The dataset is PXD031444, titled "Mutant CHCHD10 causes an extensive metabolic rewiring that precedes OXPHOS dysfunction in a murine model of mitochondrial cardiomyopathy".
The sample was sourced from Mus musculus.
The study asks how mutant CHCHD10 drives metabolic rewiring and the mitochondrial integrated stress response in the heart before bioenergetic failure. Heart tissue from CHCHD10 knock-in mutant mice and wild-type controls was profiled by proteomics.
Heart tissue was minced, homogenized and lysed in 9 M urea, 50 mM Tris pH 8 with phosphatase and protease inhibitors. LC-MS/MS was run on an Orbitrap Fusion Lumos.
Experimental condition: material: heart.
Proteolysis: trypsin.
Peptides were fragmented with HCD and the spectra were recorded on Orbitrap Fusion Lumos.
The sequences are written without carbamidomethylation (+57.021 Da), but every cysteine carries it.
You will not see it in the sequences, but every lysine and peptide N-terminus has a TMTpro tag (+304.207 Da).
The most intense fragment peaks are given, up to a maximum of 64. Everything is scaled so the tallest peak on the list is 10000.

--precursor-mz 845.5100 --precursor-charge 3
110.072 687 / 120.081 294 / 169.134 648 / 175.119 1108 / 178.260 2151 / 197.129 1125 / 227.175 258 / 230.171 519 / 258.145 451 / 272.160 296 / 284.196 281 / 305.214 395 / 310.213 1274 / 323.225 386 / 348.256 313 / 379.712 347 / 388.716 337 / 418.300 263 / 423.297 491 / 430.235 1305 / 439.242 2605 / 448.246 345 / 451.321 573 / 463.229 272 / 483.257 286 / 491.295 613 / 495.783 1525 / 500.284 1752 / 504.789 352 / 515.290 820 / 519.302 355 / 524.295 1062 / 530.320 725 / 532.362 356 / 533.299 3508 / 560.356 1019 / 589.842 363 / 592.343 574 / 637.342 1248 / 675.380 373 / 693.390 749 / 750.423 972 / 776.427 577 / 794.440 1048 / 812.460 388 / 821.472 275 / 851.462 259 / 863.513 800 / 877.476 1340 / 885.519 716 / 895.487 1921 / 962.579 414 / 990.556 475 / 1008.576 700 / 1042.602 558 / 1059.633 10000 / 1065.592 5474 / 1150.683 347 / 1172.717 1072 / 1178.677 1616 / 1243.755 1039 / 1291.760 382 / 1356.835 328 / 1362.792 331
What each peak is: 175.119 (y1); 500.284 (y4); 637.342 (y5); 750.423 (y6); 863.513 (y7); 962.579 (y8); 1059.633 (y9); 530.320 (y9++); 1172.717 (y10); 1243.755 (y11); 1356.835 (y12); 491.295 (b1); 592.343 (b2); 693.390 (b3); 794.440 (b4); 895.487 (b5); 1008.576 (b6); 1065.592 (b7); 1178.677 (b8); 1291.760 (b9); 1362.792 (b10); 483.257 (y4-NH3); 1042.602 (y9-NH3); 675.380 (b3-H2O); 776.427 (b4-H2O); 877.476 (b5-H2O); 990.556 (b6-H2O); 1150.683 (a8); 169.134 (internal-PV-CO); 197.129 (internal-PV); 227.175 (internal-LL); 272.160 (internal-TLG); 284.196 (internal-LGL); 310.213 (internal-IPV); 423.297 (internal-IPVI); 463.229 (internal-HPID); 560.356 (internal-PVIIH); 110.072 (imm(H)); 305.214 (intact tag)
Putative peptide: WTTTTLGLLAIPVIIHPIDR, 0.99
Bonds covered: 17 of 19
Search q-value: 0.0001
Order taken from the database: P17-D19